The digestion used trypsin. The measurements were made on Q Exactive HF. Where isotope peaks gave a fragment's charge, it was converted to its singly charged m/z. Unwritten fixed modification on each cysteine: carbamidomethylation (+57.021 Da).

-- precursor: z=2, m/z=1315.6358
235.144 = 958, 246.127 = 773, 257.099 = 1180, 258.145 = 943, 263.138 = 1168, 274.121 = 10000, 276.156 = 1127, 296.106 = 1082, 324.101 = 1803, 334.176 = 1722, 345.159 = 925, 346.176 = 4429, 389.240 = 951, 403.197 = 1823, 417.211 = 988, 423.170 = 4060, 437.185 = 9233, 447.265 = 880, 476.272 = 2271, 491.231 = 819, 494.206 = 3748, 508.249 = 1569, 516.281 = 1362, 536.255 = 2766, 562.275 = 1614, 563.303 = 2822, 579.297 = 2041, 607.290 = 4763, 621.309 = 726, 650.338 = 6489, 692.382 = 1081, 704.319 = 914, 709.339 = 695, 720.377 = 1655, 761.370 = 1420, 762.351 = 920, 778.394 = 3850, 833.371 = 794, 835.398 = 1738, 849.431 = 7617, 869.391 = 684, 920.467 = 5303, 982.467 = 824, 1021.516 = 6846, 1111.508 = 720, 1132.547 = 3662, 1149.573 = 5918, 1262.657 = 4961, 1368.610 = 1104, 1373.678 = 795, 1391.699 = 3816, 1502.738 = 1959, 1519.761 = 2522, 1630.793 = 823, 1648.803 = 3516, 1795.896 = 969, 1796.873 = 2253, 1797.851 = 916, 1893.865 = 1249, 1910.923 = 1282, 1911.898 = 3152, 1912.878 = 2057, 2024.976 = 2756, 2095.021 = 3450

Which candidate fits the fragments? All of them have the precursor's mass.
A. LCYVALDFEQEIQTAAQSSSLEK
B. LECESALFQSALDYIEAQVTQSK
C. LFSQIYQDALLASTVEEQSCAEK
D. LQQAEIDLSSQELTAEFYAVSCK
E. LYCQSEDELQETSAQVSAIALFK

Candidate A. Tally of matched b and y ions: 24 for A, 0 for B, 1 for C, 1 for D and 1 for E.

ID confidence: 99%
Interpreted peaks: [(276.16, "y2"), (389.24, "y3"), (476.27, "y4"), (563.30, "y5"), (650.34, "y6"), (778.39, "y7"), (849.43, "y8"), (920.47, "y9"), (1021.52, "y10"), (1149.57, "y11"), (1262.66, "y12"), (1391.70, "y13"), (1519.76, "y14"), (1648.80, "y15"), (2095.02, "y19"), (274.12, "b2"), (437.19, "b3"), (536.26, "b4"), (607.29, "b5"), (720.38, "b6"), (835.40, "b7"), (982.47, "b8"), (1111.51, "b9"), (1368.61, "b11"), (258.15, "y2-H2O"), (761.37, "y7-NH3"), (1132.55, "y11-NH3"), (1373.68, "y13-H2O"), (1502.74, "y14-NH3"), (1630.79, "y15-H2O"), (1893.87, "y17-NH3"), (246.13, "a2"), (579.30, "a5"), (692.38, "a6"), (235.14, "int(YV-CO)"), (263.14, "int(YV)"), (296.11, "int(CY-CO)"), (324.10, "int(CY)"), (334.18, "int(YVA)"), (423.17, "int(CYV)"), (494.21, "int(CYVA)")]